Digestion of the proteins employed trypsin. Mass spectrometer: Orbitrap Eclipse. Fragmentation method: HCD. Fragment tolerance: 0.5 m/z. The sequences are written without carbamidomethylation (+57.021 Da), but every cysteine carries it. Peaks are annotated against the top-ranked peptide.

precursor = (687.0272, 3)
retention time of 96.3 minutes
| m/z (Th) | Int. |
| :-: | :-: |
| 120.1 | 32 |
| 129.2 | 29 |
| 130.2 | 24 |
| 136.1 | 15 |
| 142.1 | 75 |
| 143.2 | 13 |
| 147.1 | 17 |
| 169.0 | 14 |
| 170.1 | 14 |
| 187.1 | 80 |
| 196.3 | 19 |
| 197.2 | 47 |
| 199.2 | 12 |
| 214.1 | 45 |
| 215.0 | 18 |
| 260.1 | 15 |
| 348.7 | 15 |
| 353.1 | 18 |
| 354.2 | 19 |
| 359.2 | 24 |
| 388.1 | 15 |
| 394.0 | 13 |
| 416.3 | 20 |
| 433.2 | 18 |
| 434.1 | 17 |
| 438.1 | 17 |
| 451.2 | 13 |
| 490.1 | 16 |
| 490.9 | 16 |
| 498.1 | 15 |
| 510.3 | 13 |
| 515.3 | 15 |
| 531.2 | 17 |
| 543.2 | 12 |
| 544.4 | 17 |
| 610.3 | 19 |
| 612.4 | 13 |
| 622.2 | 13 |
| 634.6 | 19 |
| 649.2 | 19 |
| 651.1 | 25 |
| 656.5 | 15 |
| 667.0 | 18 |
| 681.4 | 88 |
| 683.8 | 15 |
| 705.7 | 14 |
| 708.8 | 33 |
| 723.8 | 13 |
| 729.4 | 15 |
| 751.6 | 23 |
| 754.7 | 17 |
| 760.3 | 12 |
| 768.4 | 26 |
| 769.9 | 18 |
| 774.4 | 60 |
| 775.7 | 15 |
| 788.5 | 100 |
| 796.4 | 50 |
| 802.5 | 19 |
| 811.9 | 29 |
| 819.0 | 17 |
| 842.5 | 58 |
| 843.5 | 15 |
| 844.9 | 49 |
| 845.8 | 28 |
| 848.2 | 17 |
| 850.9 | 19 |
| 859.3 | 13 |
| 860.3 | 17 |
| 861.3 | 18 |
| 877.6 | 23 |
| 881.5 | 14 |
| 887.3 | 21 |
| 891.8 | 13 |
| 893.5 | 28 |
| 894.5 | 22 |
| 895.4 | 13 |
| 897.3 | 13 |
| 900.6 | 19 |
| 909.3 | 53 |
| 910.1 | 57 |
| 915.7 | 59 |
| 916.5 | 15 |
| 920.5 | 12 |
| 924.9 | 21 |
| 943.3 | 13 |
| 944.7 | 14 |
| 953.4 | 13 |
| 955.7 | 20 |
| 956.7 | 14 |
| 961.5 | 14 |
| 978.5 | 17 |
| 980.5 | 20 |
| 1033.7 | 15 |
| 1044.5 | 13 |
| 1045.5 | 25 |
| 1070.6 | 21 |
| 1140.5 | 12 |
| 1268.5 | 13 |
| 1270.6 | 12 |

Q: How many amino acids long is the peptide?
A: 17 residues in total.

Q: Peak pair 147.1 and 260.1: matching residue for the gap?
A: Between the peaks lies a gap of 113.0, matching leucine or isoleucine (L/I), for which the residue mass is 113.1.

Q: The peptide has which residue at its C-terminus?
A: Residue: lysine (K).

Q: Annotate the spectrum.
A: y1+ +K 147.1; y2+ +L 260.1; y3+ +V 359.2; y7+ 774.4; y12++ 708.8; y13++ +C 788.5; y14++ +I 844.9; y15++ +E 909.3; b14++ 850.9; a2+ 214.1; b15++ or y15-H2O++ 900.6; p-H2O+++ 681.4; F immonium 120.1

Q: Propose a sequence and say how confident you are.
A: QIEICNRLEEPGNFVLK
Chance of being right: 0.98

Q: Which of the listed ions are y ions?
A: y1, y2, y3, y7, y12, y13, y14 and y15.